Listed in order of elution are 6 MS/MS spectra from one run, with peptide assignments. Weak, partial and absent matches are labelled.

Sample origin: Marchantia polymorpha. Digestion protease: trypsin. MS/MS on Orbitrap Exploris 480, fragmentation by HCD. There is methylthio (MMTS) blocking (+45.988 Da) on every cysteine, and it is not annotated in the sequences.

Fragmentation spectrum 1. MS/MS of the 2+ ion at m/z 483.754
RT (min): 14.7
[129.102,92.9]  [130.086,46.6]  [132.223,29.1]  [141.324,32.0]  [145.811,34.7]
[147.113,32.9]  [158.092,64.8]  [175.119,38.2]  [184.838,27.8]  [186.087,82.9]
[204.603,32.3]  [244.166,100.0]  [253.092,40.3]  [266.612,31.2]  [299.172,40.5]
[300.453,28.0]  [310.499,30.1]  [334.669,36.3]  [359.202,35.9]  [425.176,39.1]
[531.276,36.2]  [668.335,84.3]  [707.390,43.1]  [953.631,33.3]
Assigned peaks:
y1 +K 147.113
y2 +P 244.166
y5 +DTA 531.276
y6 +H 668.335
y6^2 334.669
b2 +NA 186.087
b3 +I 299.172
y1-H2O 129.102
y1-NH3 130.086
a2 158.092
internal HD 253.092
internal HDTA 425.176
Leading candidate: NAIHDTAPK [highly likely]
Monoisotopic mass: 965.4930 Da | Bonds covered: 5 of 8 | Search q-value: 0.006 | Measured neutral mass: 965.493 Da | Order not shown by the fragments: N1-A2, D5-A7

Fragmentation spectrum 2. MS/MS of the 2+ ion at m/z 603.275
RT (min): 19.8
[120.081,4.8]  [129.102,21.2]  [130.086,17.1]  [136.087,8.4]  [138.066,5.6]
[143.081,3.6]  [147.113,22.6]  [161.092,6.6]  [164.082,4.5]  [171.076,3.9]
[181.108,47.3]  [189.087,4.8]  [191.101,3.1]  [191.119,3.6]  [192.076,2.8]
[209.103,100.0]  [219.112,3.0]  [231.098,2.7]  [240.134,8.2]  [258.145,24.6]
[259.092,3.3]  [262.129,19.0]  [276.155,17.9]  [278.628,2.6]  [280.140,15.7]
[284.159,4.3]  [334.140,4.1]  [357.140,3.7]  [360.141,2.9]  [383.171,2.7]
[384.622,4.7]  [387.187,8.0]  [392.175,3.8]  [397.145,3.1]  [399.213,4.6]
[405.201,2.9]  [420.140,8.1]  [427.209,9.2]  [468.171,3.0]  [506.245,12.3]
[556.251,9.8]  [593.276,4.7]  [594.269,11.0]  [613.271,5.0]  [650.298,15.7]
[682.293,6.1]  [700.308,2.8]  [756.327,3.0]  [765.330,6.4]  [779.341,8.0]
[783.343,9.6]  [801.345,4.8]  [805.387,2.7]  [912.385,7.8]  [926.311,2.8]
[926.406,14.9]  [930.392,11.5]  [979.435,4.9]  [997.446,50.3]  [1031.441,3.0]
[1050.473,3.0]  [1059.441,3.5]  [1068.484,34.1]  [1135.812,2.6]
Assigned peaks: none
Leading candidate: no reliable match
Measured neutral mass: 1204.535 Da

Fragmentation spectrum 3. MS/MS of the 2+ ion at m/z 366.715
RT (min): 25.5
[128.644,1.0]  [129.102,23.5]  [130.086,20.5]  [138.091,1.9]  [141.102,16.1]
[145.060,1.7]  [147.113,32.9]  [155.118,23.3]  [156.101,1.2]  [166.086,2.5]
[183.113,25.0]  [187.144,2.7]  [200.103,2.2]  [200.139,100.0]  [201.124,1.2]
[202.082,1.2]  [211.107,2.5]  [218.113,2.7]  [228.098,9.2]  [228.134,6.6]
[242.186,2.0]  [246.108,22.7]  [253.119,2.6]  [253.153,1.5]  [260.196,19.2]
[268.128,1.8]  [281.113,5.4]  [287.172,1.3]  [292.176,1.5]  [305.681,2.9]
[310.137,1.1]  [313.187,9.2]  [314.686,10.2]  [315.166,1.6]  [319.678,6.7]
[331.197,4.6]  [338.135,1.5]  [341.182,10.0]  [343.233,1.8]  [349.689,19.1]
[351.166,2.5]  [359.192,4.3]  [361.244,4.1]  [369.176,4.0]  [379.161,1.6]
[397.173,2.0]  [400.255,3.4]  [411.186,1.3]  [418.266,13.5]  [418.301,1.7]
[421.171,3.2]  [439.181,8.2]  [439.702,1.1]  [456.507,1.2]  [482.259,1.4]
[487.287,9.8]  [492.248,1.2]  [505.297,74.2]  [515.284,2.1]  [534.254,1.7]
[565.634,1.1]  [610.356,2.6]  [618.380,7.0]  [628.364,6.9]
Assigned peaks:
y1 +K 147.113
y2 +I 260.196
y3 +T 361.244
y4 +G 418.266
y5 +S 505.297
y5^2 253.153
y6 +I 618.380
b2 +NI 228.134
b3 +S 315.166
y1-H2O 129.102
y1-NH3 130.086
y2-H2O 242.186
y3-H2O 343.233
y4-H2O 400.255
y4-NH3^2 201.124
y5-H2O 487.287
b2-NH3 211.107
a2 200.139
a3 287.172
internal SG 145.060
internal SGT-H2O 228.098
internal SGT 246.108
internal ISGT 359.192
Leading candidate: NISGTIK [highly likely]
Monoisotopic mass: 731.4178 Da | Bonds covered: 6 of 6 | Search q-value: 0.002 | Protein: 3-phosphoshikimate 1-carboxyvinyltransferase (AXG93_93s1370, A0A176WSA0) | Measured neutral mass: 731.415 Da | Order not shown by the fragments: none

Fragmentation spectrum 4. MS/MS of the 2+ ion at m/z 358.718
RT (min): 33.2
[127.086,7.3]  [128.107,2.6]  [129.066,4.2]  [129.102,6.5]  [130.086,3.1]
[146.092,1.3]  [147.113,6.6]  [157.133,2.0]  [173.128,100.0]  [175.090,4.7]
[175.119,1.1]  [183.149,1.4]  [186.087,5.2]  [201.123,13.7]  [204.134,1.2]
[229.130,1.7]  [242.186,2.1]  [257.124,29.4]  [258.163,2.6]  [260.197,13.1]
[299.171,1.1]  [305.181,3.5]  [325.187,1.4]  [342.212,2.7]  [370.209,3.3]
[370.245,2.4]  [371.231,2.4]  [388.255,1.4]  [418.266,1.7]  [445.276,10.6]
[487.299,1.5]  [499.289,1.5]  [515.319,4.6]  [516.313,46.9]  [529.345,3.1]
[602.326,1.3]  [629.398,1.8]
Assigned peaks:
y1 +K 147.113
y2 +L 260.197
y3 +Q 388.255
y4 +G 445.276
y5 +A 516.313
y6 +L 629.398
b2 +SL 201.123
y1-H2O 129.102
y1-NH3 130.086
y2-H2O 242.186
y3-H2O 370.245
y3-NH3 371.231
y5-NH3 499.289
a2 173.128
internal AG 129.066
internal GQ 186.087
internal AGQ 257.124
internal GQL 299.171
internal LAGQ 370.209
Leading candidate: SLAGQLK [almost certain]
Monoisotopic mass: 715.4228 Da | Bonds covered: 6 of 6 | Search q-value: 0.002 | Measured neutral mass: 715.421 Da | Order not shown by the fragments: none

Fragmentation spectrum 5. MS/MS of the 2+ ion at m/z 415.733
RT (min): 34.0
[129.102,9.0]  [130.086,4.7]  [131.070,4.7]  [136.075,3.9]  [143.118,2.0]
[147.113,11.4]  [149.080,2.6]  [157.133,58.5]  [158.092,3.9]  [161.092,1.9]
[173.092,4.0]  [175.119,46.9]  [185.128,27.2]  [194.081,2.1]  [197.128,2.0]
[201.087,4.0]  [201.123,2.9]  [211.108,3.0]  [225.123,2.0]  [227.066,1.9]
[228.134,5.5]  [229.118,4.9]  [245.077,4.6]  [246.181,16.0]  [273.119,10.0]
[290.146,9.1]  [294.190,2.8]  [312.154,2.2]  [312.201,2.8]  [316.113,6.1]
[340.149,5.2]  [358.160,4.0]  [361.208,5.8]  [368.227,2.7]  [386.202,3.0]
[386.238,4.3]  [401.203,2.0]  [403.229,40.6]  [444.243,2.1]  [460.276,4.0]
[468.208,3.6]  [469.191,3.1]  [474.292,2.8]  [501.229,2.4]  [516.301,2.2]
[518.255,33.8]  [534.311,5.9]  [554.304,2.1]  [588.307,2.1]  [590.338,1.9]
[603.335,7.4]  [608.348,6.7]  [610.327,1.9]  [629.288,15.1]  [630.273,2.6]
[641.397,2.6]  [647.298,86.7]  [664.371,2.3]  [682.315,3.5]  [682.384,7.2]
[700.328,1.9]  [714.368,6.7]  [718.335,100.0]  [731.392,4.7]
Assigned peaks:
y1 +K 147.113
y2 +V 246.181
y3 +D 361.208
y4 +I 474.292
y5 +E 603.335
y6 +Q 731.392
b2 +VQ 228.134
y1-H2O 129.102
y1-NH3 130.086
y6-NH3 714.368
b2-NH3 211.108
b3-NH3 340.149
Leading candidate: VQEIDVK [highly likely]
Monoisotopic mass: 829.4545 Da | Bonds covered: 6 of 6 | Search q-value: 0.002 | Protein: Sacsin/Nov domain-containing protein (AXG93_2752s1060, A0A176VUX3) | Measured neutral mass: 829.451 Da | Order not shown by the fragments: none
Likely also present: LAEDIDR (2+, m/z 416.21): y1 175.119, b2 185.128, y2 290.146, y3 403.229, y4 518.255, y5 647.298, y6 718.335

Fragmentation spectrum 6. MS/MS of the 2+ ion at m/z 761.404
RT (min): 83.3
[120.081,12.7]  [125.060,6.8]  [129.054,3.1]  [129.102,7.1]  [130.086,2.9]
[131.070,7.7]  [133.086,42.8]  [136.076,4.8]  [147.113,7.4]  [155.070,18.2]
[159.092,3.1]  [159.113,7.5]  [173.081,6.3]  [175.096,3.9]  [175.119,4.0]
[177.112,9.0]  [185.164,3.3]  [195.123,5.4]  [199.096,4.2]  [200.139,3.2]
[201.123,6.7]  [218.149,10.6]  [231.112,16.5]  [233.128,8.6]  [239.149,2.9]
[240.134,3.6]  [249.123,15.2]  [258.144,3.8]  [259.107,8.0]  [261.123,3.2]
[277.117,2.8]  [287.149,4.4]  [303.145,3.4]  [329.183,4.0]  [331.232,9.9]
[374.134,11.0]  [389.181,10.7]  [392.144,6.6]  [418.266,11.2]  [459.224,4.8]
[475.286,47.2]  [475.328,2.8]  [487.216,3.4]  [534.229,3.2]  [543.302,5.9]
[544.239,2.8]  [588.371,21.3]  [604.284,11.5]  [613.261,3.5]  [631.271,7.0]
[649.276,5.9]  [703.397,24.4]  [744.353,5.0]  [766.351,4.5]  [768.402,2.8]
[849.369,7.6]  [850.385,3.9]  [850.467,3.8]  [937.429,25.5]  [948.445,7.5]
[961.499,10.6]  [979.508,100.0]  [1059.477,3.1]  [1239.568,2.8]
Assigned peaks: none
Leading candidate: no reliable match
Measured neutral mass: 1520.793 Da